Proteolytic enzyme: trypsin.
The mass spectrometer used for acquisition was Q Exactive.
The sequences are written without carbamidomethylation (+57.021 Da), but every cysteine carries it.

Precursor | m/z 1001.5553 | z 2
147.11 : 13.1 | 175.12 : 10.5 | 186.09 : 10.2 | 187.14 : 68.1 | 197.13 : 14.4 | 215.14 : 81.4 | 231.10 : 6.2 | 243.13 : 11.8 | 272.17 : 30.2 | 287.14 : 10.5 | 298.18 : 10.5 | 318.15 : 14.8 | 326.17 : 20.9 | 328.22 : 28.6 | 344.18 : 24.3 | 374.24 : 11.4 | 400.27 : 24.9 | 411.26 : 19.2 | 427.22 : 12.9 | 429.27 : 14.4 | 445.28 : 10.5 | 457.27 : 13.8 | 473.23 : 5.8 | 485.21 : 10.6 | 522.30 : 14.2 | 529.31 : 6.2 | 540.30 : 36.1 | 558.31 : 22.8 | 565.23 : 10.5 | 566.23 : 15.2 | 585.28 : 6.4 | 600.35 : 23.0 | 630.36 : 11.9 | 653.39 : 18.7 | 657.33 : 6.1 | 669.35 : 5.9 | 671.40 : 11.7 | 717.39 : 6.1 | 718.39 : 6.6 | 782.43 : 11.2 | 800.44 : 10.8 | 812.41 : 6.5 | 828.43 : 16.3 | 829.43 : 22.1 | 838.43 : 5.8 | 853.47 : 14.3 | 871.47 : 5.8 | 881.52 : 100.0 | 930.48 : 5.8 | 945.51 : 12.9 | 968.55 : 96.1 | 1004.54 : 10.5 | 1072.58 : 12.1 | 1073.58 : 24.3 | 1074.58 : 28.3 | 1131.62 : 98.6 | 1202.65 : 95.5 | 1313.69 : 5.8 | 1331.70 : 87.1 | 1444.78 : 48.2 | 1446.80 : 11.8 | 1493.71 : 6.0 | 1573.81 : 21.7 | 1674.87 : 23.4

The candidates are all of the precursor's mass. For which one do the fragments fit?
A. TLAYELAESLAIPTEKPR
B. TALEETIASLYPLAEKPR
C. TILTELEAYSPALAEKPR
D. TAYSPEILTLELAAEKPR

C

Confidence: highly likely, 90%
Assignments: 881.52 is y8, 1131.62 is y10, 968.55 is y9, 1202.65 is y11, 1331.70 is y12, 215.14 is b2, 187.14 is a2, 1444.78 is y13, 540.30 is b5-H2O, 272.17 is y2, 328.22 is b3, 400.27 is y3, 344.18 is int(LTE), 1674.87 is y15, 600.35 is y5, 558.31 is b5, 829.43 is y15-NH3++, 1573.81 is y14, 326.17 is int(LTE-H2O), 411.26 is b4-H2O, 653.39 is b6-H2O, 429.27 is b4, 197.13 is b2-H2O, 853.47 is b8-H2O, 457.27 is int(ILTE), 243.13 is int(EL), 671.40 is b6, 782.43 is b7-H2O, 800.44 is b7, 175.12 is y1, 529.31 is y4, 231.10 is int(TE), 473.23 is int(TELE), 871.47 is b8, 1313.69 is y12-H2O